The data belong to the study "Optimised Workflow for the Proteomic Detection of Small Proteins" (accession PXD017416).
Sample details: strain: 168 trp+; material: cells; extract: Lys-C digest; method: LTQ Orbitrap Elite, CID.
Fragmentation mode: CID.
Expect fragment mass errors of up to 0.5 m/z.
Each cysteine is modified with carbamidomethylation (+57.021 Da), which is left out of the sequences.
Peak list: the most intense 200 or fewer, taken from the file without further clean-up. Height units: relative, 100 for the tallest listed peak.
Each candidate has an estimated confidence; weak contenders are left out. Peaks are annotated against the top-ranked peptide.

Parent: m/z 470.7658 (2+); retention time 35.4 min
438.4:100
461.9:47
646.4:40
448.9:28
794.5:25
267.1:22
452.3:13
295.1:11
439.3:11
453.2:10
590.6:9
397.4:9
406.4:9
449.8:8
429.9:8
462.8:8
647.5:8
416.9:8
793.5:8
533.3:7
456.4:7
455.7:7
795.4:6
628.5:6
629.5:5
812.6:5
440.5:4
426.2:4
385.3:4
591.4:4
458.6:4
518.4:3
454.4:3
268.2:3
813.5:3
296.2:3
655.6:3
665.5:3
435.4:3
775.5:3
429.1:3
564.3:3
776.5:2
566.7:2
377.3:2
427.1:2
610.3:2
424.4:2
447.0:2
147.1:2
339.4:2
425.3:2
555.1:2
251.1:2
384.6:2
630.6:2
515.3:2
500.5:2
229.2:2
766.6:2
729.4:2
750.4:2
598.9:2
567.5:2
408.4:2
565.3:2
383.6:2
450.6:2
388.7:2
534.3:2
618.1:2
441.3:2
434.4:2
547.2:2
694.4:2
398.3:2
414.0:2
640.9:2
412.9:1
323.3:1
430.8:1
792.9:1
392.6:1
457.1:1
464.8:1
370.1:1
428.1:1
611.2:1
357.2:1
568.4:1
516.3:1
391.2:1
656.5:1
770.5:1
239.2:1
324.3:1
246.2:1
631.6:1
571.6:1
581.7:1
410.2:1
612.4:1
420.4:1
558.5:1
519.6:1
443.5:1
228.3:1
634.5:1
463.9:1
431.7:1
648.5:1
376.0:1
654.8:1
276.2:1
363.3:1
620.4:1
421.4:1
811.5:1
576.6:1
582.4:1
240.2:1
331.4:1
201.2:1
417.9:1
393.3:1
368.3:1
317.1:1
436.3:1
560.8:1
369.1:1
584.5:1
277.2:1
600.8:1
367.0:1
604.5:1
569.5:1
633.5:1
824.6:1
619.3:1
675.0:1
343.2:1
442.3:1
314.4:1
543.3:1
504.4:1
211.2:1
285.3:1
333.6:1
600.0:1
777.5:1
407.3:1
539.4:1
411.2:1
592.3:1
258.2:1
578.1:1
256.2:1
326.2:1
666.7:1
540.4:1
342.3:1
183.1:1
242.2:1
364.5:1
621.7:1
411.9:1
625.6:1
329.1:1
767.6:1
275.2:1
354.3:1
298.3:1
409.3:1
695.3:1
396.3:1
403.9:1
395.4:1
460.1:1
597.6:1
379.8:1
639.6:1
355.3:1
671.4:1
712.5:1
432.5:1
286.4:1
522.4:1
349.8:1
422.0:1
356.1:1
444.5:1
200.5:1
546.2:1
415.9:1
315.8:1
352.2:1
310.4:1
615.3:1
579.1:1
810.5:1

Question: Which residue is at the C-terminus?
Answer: That is lysine (K).

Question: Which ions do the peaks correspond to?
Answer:
- 147.1: y1
- 377.3: y3
- 533.3: y4
- 646.4: y5
- 793.5: y6
- 397.4: y6++
- 295.1: b2
- 564.3: b4
- 665.5: b5
- 794.5: b6
- 628.5: y5-H2O
- 775.5: y6-H2O
- 267.1: a2
- 461.9: precursor-H2O++
- 534.3: y4 isotope
- 795.4: b6 isotope

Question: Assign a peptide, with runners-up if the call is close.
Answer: FFIRTEK (98%)

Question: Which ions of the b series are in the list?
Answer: b2, b4, b5 and b6.